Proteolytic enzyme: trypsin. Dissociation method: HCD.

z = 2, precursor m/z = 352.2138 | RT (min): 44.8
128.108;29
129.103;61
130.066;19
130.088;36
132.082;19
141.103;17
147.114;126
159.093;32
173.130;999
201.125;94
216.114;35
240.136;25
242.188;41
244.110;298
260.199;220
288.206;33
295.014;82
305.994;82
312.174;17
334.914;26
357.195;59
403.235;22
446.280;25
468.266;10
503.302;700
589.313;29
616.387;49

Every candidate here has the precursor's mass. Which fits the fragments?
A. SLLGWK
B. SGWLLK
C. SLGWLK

C, SLGWLK. Per candidate, the matched b and y ions number 4 for A, 3 for B and 6 for C.

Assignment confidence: 99%
Assignments: 173.13 (a2) | 503.30 (y4) | 244.11 (int(GW)) | 260.20 (y2) | 147.11 (y1) | 201.13 (b2) | 129.10 (y1-18) | 357.20 (int(LGW)) | 616.39 (y5) | 242.19 (y2-18) | 130.09 (y1-17) | 216.11 (int(GW-28)) | 159.09 (imm. W) | 446.28 (y3) | 240.14 (b3-18)